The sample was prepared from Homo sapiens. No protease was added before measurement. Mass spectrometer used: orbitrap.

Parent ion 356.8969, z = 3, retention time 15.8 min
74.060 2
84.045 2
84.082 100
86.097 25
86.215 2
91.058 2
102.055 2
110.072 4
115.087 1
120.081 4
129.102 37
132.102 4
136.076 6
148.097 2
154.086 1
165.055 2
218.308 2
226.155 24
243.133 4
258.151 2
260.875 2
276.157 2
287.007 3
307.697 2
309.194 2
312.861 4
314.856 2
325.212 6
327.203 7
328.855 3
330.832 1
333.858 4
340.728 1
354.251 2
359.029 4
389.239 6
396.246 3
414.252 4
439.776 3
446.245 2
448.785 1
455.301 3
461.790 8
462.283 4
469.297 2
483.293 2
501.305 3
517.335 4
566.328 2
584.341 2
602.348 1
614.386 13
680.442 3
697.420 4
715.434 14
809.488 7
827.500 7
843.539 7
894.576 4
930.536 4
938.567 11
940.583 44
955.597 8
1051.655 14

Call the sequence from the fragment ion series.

Precursor record: m/z 356.8969 | charge 3+ | neutral mass 1067.669 Da.

y series, read from the C-terminus, beginning at water plus a proton (19.018):
y1 132.102: +113.084 = L/I
y3 389.239: +257.137 = a gap (could be E + K, or R + T, in either order)
y4 517.335: +128.096 = K
y5 614.386: +97.051 = P
y6 715.434: +101.048 = T
y7 843.539: +128.105 = K
y8 940.583: +97.044 = P
Whole peptide (MH+) minus the last y ion: 128.09 = K

b series (read from the N-terminus; start 1.007, a proton):
b2 226.155: +225.148 = a gap (could be K + P, in either order)
b3 354.251: +128.096 = K
b4 455.301: +101.050 = T
b6 680.442: +225.141 = a gap (could be K + P, in either order)
MH+ - H2O - last b ion: 370.22 = a gap, not read here

What the steps support is KPKTPK[257.137 Da]L; they leave the rest open. L = Leu or Ile.

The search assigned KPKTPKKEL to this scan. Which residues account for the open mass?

257.137: KE, 257.138 by calculation
Its calculated mass is 1067.670 Da, and the precursor gives 1067.669.

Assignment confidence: very strong
Annotation: 74.060 = imm(T), 84.045 = imm(E-H2O), 84.082 = imm(K-NH3), 86.097 = imm(L/I), 102.055 = imm(E), 132.102 = y1, 226.155 = b2, 243.133 = y2-H2O, 307.697 = y5 2+, 309.194 = internal PKT-H2O, 327.203 = internal PKT, 340.728 = b6 2+, 354.251 = b3, 389.239 = y3, 455.301 = b4, 461.790 = y8-H2O 2+, 462.283 = y8-NH3 2+, 469.297 = b8 2+, 483.293 = internal PKKE, 517.335 = y4, 614.386 = y5, 680.442 = b6, 697.420 = y6-H2O, 715.434 = y6, 843.539 = y7, 940.583 = y8